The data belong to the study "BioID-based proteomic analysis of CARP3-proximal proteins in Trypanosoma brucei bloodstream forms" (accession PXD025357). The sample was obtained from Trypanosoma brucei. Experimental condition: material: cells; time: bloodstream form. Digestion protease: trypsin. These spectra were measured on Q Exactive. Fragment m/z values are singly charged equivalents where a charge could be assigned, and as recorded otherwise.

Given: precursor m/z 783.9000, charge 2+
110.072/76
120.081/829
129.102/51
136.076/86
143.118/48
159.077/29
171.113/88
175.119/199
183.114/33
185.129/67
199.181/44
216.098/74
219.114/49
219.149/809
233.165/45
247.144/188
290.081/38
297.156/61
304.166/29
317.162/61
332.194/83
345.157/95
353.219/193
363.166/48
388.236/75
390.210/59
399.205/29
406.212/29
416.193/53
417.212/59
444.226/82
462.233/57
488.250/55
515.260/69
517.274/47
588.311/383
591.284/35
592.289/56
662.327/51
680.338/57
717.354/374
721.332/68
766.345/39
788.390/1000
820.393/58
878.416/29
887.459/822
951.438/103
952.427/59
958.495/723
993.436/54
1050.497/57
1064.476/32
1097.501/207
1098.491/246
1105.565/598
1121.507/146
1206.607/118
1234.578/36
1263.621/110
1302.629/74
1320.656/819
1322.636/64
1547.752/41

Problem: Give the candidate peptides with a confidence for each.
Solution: FVGGTFAVAEAENVR (99%)

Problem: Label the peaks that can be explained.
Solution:
  120.081 immonium F
  143.118 internal AV-CO
  159.077 internal GT
  171.113 internal AV
  175.119 y1
  216.098 internal GGT
  219.114 internal FA
  219.149 a2
  247.144 b2
  304.166 b3
  363.166 internal GGTF
  462.233 b5
  517.274 y4
  588.311 y5
  662.327 b7-H2O
  680.338 b7
  717.354 y6
  788.390 y7
  887.459 y8
  958.495 y9
  1105.565 y10
  1206.607 y11
  1320.656 y13